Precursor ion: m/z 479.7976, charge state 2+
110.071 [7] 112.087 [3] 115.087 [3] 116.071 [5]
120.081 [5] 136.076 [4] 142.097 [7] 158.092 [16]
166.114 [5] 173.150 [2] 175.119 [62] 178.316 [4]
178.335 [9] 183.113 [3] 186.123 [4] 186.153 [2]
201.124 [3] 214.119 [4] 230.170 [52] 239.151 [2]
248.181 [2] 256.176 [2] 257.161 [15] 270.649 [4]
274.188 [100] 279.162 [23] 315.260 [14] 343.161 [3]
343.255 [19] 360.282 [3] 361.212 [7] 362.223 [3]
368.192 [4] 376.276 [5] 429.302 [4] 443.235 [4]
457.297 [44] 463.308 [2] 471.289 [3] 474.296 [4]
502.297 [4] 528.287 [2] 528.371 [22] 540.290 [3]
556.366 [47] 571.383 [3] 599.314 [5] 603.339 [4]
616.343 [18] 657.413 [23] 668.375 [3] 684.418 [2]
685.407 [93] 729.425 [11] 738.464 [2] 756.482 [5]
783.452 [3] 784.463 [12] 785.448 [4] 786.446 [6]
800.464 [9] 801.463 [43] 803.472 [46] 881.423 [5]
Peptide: (tmt)-GVAVEVR, 0.70
Measured neutral mass: 957.581 Da
Peak identities:
imm. R-NH3 112.087
y1-NH3 158.092
y1 175.119
cleaved tag 230.170
y2-H2O 256.176
y2-NH3 257.161
y2 274.188
a3 429.302
b3 457.297
prec-NH3++ 471.289
y4 502.297
a4 528.371
b4 556.366
a5 657.413
b5 685.407

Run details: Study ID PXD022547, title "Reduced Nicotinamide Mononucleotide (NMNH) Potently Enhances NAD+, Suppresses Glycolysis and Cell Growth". The sample under study is from Homo sapiens. The sample: material: cultured cells. Peptides were produced with trypsin as the protease. Spectra were acquired by HCD fragmentation; the instrument was Orbitrap Fusion Lumos.